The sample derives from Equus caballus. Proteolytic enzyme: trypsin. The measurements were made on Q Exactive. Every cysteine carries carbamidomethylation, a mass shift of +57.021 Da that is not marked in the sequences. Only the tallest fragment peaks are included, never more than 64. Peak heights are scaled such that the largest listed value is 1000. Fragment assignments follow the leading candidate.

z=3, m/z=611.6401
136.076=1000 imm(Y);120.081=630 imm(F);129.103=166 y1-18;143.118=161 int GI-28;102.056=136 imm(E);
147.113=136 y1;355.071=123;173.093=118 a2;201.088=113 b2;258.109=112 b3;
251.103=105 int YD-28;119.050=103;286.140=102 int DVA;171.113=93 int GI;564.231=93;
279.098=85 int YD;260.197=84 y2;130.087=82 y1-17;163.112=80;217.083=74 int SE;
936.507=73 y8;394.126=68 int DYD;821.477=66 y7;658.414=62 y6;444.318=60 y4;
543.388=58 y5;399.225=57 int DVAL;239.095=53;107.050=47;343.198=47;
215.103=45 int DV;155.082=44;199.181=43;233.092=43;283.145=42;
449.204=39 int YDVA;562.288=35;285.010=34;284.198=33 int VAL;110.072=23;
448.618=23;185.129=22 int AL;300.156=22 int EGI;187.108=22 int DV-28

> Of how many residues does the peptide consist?
It has 16 residues.

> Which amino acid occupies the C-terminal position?
The residue is lysine (K).

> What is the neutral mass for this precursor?
Neutral mass = 3 × (m/z − 1.00728) = 1831.898 Da.

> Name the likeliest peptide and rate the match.
AEGISEFYDYDVALIK
Certainty: 99%

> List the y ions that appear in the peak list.
y1, y2, y4, y5, y6, y7 and y8.

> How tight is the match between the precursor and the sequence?
Against the calculated m/z of 611.6366, the error is +5.7 ppm.

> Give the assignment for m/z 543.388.
It is y5 at m/z 543.388: the last 5 residues (VALIK), charge 1+.